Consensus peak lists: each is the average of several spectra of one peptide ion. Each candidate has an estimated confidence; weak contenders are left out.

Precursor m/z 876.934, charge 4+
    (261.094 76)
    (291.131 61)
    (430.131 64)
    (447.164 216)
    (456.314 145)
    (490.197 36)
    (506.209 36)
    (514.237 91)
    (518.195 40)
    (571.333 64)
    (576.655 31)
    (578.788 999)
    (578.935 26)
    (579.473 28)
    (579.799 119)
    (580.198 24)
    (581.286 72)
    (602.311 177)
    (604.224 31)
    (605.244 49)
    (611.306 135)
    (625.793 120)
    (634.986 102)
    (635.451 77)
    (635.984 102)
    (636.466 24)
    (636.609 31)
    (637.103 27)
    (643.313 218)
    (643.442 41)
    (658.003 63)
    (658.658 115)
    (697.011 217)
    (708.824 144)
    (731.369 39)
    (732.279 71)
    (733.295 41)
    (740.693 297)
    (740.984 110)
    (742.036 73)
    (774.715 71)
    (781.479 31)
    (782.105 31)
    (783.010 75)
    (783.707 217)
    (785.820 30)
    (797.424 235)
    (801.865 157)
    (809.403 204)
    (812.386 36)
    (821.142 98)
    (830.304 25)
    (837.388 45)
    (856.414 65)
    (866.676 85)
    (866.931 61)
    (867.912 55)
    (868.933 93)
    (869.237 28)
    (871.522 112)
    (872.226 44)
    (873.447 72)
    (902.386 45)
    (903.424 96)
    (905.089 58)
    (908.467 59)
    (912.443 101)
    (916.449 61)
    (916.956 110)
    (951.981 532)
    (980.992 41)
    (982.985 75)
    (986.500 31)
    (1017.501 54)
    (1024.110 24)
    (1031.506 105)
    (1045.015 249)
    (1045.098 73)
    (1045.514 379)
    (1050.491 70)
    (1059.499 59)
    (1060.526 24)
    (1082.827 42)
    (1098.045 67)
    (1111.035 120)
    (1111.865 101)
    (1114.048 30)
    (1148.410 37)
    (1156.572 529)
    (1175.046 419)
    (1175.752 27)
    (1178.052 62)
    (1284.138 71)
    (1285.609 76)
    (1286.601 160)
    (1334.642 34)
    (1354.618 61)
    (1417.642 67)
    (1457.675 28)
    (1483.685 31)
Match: AVFDHLESGHLAGLGIDVAWMEPFDPEDPVLK
How sure: fairly high, 90%
Other candidates: -
Modifications: none
Theoretical neutral mass: 3503.7071 Da
Ion assignments: y4 at 456.31, y5 at 571.33, y7 at 797.42, y8 at 912.44, y9 at 1059.50, y10 at 1156.57, y10²⁺ at 578.79, y11 at 1285.61, y11²⁺ at 643.31, y12²⁺ at 708.82, y13²⁺ at 801.87, y14²⁺ at 837.39, b7 at 812.39, b13 at 1334.64, b16²⁺ at 809.40, b17²⁺ at 866.93, b18²⁺ at 916.45, b18³⁺ at 611.31, b19²⁺ at 951.98, b19³⁺ at 634.99, b20²⁺ at 1045.02, b20³⁺ at 697.01, b21³⁺ at 740.69, b22²⁺ at 1175.05, b22³⁺ at 783.71, b25²⁺ at 1354.62, b25³⁺ at 903.42, int WME at 447.16, int AWME at 518.20, b18²⁺ isotope at 916.96, b20²⁺ isotope at 1045.51

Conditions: This sample is of Zea mays origin. Fragmentation: CID.